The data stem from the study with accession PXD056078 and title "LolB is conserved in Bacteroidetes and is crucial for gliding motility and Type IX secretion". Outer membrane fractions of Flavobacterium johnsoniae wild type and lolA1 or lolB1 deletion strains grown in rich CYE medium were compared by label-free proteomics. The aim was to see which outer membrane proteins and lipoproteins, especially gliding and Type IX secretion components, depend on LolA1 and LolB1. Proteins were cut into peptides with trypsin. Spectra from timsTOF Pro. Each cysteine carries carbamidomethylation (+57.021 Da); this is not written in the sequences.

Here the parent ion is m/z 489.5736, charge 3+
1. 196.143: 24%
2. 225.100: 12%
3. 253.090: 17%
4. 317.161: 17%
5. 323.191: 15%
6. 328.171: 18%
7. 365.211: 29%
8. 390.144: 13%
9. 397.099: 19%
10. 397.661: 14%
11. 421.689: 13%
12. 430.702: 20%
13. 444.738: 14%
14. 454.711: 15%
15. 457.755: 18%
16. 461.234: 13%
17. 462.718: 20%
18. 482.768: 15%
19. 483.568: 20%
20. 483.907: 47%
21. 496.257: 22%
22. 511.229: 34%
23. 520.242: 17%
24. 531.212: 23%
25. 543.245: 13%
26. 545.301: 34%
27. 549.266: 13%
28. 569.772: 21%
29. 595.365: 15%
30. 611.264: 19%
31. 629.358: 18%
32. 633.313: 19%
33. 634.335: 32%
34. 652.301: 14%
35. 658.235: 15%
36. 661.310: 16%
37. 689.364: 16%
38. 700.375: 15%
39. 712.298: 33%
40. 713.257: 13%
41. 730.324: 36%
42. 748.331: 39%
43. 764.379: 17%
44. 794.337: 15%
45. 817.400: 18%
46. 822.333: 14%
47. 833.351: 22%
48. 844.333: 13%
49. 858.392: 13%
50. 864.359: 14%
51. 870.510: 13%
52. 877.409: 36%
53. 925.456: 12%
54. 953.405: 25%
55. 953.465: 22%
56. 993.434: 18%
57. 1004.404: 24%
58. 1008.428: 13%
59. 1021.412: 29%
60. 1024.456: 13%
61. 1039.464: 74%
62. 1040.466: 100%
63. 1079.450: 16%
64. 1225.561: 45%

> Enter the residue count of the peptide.
12 amino acid residues.

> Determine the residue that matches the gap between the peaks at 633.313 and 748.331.
Here the gap is 115.018, a match for aspartate (D) with its residue mass of 115.027.

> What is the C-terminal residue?
Lysine, K.

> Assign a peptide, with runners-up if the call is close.
QISVYQDHMFAK
P(correct): 99%
Other contenders: n/a

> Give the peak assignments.
317.161: y5^2
483.568: parent-H2O^3
496.257: y4
511.229: y8-H2O^2
520.242: y8^2
543.245: b9-NH3^2
569.772: y9^2
633.313: y5
661.310: y11-NH3^2
730.324: y6-H2O
748.331: y6
858.392: y7-H2O
1039.464: y8
1225.561: y10

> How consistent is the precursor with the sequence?
Calculation gives m/z 489.5747, hence an error of -2.3 ppm.

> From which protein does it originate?
Uncharacterized protein (SAMN05444388_105288, A0A1M5PA01), residues 135 to 146.

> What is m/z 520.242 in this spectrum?
The ion y8^2 accounts for m/z 520.242: the last 8 residues (YQDHMFAK), charge 2+.